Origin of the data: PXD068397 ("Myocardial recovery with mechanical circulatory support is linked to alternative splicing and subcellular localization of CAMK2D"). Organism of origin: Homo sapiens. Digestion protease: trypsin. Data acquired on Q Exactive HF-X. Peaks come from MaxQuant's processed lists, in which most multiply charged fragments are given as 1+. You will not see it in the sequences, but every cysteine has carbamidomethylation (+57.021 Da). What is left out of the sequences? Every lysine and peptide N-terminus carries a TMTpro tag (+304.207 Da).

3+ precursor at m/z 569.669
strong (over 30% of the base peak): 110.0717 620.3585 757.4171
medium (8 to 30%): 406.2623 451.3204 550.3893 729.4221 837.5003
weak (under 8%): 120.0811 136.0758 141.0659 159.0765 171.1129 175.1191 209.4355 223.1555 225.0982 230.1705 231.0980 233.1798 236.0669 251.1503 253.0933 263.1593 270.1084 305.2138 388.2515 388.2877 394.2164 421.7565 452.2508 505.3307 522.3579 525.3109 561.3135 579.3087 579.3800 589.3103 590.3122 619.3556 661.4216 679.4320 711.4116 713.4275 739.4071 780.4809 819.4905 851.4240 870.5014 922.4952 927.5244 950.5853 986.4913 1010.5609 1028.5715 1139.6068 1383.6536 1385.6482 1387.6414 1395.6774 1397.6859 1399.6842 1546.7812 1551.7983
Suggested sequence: TVDHLGTEVK
Conf.: 0.99
Bonds covered: 9 of 9
Protein: Placenta-specific protein 9 (PLAC9, Q5JTB6)
Location: 59-68
Organism: Homo sapiens
Residues the ladder does not order: none
Fragment matches: {"110.0717": "immonium H", "141.0659": "int. GT-H2O", "159.0765": "int. GT", "171.1129": "int. LG", "223.1555": "int. HL-CO", "225.0982": "int. DH-CO", "231.0980": "int. TE", "251.1503": "int. HL", "253.0933": "int. DH", "305.2138": "intact tag", "406.2623": "b1", "451.3204": "y1", "505.3307": "b2", "550.3893": "y2", "579.3087": "b8²⁺", "620.3585": "b3", "661.4216": "y3-H2O", "679.4320": "y3", "729.4221": "a4", "739.4071": "b4-H2O", "757.4171": "b4", "780.4809": "y4", "819.4905": "y5-H2O", "837.5003": "y5", "870.5014": "b5", "927.5244": "b6", "950.5853": "y6", "1010.5609": "b7-H2O", "1028.5715": "b7", "1139.6068": "b8-H2O"}